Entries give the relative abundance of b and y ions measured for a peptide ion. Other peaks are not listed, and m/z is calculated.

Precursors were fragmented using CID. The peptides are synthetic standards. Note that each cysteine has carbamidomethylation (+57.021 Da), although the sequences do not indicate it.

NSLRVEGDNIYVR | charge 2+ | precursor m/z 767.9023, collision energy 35
274.187 2 y2
315.166 3 b3
350.193 1 b6^2
378.704 1 b7^2
390.206 1 y6^2
436.217 2 b8^2
437.251 7 y3
471.267 7 b4
483.238 1 y8^2
493.239 1 b9^2
532.772 1 y9^2
550.335 8 y4
570.336 2 b5
610.823 3 y10^2
631.312 1 b11^2
664.378 100 y5
667.365 5 y11^2
699.378 23 b6
710.881 3 y12^2
756.400 2 b7
779.405 3 y6
836.426 40 y7
871.427 90 b8
965.469 23 y8
985.470 12 b9
1064.537 27 y9
1098.554 16 b10
1220.638 1 y10
1261.617 10 b11
1333.722 4 y11
1360.686 14 b12

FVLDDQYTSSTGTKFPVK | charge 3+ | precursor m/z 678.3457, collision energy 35
245.655 1 y4^2
246.181 1 y2
247.144 8 b2
343.234 1 y3
360.226 1 y6^2
360.228 1 b3
439.261 1 y8^2
475.255 1 b4
490.302 1 y4
526.293 1 y10^2
576.817 1 y11^2
590.282 1 b5
618.397 1 y5
658.348 1 y12^2
718.341 1 b6
719.445 1 y6
722.378 2 y13^2
772.367 1 b14^2
776.466 1 y7
779.891 5 y14^2
837.404 19 y15^2
845.902 4 b15^2
877.514 1 y8
881.404 1 b7
893.947 100 y16^2
894.428 100 b16^2
943.481 3 y17^2
943.962 3 b17^2
964.546 1 y9
982.452 1 b8
1051.578 1 y10
1069.484 1 b9
1152.626 1 y11
1156.516 1 b10
1315.689 1 y12
1415.633 1 b13

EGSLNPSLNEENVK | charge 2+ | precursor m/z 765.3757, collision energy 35
246.181 1 y2
274.103 1 b3
360.224 1 y3
387.187 1 b4
489.267 2 y4
501.230 9 b5
515.264 4 y9^2
572.286 5 y10^2
598.283 1 b6
618.309 3 y5
628.828 1 y11^2
672.344 1 y12^2
685.315 1 b7
700.854 1 y13^2
732.352 14 y6
798.399 2 b8
845.436 4 y7
912.442 1 b9
932.468 4 y8
1029.521 100 y9
1041.485 1 b10
1143.564 15 y10
1170.527 1 b11
1256.648 1 y11
1284.570 1 b12
1343.680 1 y12
1383.639 2 b13

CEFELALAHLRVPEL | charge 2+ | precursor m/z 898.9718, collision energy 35
261.145 1 y2
290.081 4 b2
358.197 28 y3
432.259 1 y7^2
437.149 13 b3
457.266 12 y4
524.319 3 y9^2
536.250 3 b9^2
566.192 10 b4
613.367 50 y5
616.380 7 y11^2
670.843 35 b11^2
679.276 13 b5
680.901 4 y12^2
720.377 24 b12^2
726.451 47 y6
750.313 38 b6
754.435 25 y13^2
833.424 63 b14^2
863.397 100 b7
863.510 100 y7
934.434 83 b8
934.547 83 y8
1047.631 45 y9
1071.493 25 b9
1118.668 43 y10
1184.577 35 b10
1231.752 17 y11
1340.678 19 b11
1360.795 6 y12
1439.746 71 b12
1507.863 4 y13
1536.799 1 b13

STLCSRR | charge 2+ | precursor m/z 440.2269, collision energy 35
175.119 70 y1
189.087 17 b2
289.645 19 y4^2
302.171 4 b3
331.220 11 y2
346.187 34 y5^2
353.171 4 b6^2
396.711 19 y6^2
418.252 100 y3
462.202 5 b4
549.234 8 b5
578.283 20 y4
691.367 9 y5
705.335 90 b6
792.414 1 y6

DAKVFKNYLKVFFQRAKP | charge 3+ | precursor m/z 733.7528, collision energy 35
236.156 1 y4^2
244.166 4 y2
281.155 1 b5^2
300.185 3 y5^2
315.166 6 b3
315.203 6 y3
345.203 1 b6^2
373.719 1 y6^2
402.224 1 b7^2
414.235 17 b4
447.253 5 y7^2
471.304 5 y4
496.787 3 y8^2
540.298 8 b9^2
560.835 6 y9^2
561.303 12 b5
599.362 20 y5
604.345 27 b10^2
617.377 14 y10^2
653.880 37 b11^2
689.398 37 b6
727.414 15 b12^2
746.431 16 y6
755.930 7 y12^2
800.948 13 b13^2
803.441 6 b7
819.978 15 y13^2
893.499 100 y7
893.512 100 y14^2
943.028 67 b15^2
943.046 67 y15^2
966.504 5 b8
978.546 26 b16^2
992.568 18 y8
1007.093 3 y16^2
1079.588 16 b9
1120.663 8 y9
1207.683 3 b10
1233.747 4 y10
1306.752 1 b11
1396.810 1 y11

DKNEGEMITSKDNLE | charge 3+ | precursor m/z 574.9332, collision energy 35
244.111 1 b4^2
244.129 1 b2
261.145 2 y2
337.143 1 b6^2
353.174 1 y6^2
358.172 2 b3
375.187 4 y3
402.663 3 b7^2
403.698 7 y7^2
459.205 25 b8^2
460.240 9 y8^2
487.215 8 b4
490.214 3 y4
509.729 14 b9^2
525.760 15 y9^2
544.236 10 b5
590.282 2 y10^2
617.293 4 b11^2
618.309 9 y5
673.279 6 b6
674.806 3 b12^2
683.314 1 y12^2
705.341 14 y6
731.828 18 b13^2
740.335 3 y13^2
788.370 100 b14^2
804.319 9 b7
804.383 9 y14^2
806.389 28 y7
917.403 6 b8
919.473 3 y8
1018.451 1 b9
1050.514 1 y9
1105.483 1 b10
1233.578 1 b11
1236.578 1 y11

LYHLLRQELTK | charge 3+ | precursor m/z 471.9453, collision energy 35
147.113 1 y1
181.126 1 y3^2
207.610 1 b3^2
248.160 1 y2
264.152 1 b4^2
277.155 5 b2
309.676 1 y5^2
361.245 2 y3
387.727 2 y6^2
398.745 2 b6^2
414.214 6 b3
444.269 10 y7^2
462.774 9 b7^2
490.287 1 y4
500.811 15 y8^2
527.296 7 b8^2
527.298 7 b4
569.341 100 y9^2
583.838 4 b9^2
618.346 1 y5
634.362 6 b10^2
640.382 1 b5
650.872 14 y10^2
774.447 2 y6
796.483 1 b6
887.531 1 y7
924.541 1 b7
1000.615 1 y8
1053.584 1 b8
1166.668 1 b9